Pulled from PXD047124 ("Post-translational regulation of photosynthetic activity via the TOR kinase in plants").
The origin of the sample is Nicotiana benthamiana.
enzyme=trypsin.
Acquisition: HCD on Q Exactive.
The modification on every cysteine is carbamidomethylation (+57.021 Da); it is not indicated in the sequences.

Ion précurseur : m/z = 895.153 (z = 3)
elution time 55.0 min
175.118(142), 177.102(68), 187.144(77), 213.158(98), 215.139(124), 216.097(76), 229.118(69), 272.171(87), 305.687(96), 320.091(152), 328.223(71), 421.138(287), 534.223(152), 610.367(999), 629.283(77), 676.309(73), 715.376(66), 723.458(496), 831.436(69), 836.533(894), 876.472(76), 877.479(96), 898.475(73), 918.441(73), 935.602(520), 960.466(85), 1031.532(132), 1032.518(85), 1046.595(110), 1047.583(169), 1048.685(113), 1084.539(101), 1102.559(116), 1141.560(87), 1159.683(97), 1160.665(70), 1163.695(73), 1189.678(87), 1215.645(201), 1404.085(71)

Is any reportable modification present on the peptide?
Yes, report oxidation on M15.

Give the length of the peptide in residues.
26 residues long.

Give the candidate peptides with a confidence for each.
GFLGQSQLEAALTGM(+15.99)DLVIIPAGIPR (confident)

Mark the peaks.
610.367 → y6
836.533 → y8
935.602 → y9
723.458 → y7
421.138 → internal-TGM(+15.99)D
1215.645 → b12
1047.583 → y20^2
320.091 → internal-GM(+15.99)D
175.118 → y1
215.139 → internal-LT
1102.559 → b11
1048.685 → y10
1084.539 → b11-H2O
213.158 → internal-LV
305.687 → y6^2
272.171 → y2
960.466 → b9
187.144 → internal-LT-CO
216.097 → internal-QS
229.118 → internal-DL
831.436 → b8
177.102 → a2

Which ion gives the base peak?
The identity of the m/z 610.367 peak is y6: the last 6 residues (PAGIPR), charge 1+.